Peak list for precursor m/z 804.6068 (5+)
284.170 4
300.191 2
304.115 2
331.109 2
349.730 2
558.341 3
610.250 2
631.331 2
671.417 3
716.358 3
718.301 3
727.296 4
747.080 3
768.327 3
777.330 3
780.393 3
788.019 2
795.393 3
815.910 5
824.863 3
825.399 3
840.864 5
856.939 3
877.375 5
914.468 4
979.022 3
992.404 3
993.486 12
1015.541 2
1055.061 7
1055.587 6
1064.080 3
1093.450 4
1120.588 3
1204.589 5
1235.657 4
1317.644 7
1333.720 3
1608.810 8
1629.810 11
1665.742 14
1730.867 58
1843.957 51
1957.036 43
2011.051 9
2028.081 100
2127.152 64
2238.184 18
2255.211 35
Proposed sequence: IVSEFGRDANDTGSTDVQVALLTAQINHLQGHFAEHK (probable, 90%)
Theoretical neutral mass: 4017.9933 Da
Precursor mass error: +1.1 ppm
Explained intensity: 81%
Bond coverage: 13 of 36
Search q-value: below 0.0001
Protein match: Small ribosomal subunit protein uS15 (rpsO, P66431)
Location: 11-47
Residues whose order the peaks leave open: I1-S3, E4-D16, A24-I26, N27-Q30, G31-H32, F33-E35, H36-K37
Explained peaks:
284.170 → y2
300.191 → b3
304.115 → STD internal
631.331 → y5
824.863 → b16-NH3^2
825.399 → y7
856.939 → y15-H2O^2
979.022 → y17^2
1055.061 → y19-H2O^2
1064.080 → y19^2
1317.644 → y11
1629.810 → y14
1665.742 → b16
1730.867 → y15
1843.957 → y16
1957.036 → y17
2011.051 → y18-NH3
2028.081 → y18
2127.152 → y19
2238.184 → y20-NH3
2255.211 → y20

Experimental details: The specimen is from Salmonella enterica subsp. enterica serovar Typhimurium str. 14028S. The study examines how Salmonella Typhimurium adapts its proteome to growth outside the host, combining nutrient-rich (LB) or minimal (PCN) medium with growth temperatures from 8 °C to 37 °C. Whole-cell lysates of wild-type cultures at late-log phase were analysed by label-free quantification, with three biological replicates per condition. Each lower temperature was compared with 37 °C in the same medium. Conditions of this sample: strain: 14028s (NCTC 12023); genotype: wild type; material: whole cell lysate; treatment: growth temperature 20 °C; medium: LB medium. The sample was digested using trypsin. Spectrometer: Q Exactive.